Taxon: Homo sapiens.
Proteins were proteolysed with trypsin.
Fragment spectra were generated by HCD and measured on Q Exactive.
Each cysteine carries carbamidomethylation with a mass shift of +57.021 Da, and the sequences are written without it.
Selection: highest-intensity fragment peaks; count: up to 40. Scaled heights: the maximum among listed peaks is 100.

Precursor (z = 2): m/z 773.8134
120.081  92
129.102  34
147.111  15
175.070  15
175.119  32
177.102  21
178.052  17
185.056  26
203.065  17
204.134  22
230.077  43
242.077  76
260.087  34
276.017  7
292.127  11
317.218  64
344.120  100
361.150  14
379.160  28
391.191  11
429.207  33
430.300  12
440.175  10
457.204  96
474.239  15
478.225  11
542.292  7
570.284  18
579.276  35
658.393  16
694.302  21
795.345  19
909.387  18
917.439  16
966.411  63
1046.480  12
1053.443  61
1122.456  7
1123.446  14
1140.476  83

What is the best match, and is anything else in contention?
#1 DSGFSSGNTDTSSER | confident

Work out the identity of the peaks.
120.081 immonium F, 175.070 a2, 175.119 y1, 185.056 b2-H2O, 203.065 b2, 242.077 b3-H2O, 260.087 b3, 292.127 internal-SGF, 379.160 internal-SGFS, 391.191 y3, 478.225 y4, 579.276 y5, 694.302 y6, 795.345 y7, 909.387 y8, 966.411 y9, 1053.443 y10, 1122.456 y11-H2O, 1123.446 y11-NH3, 1140.476 y11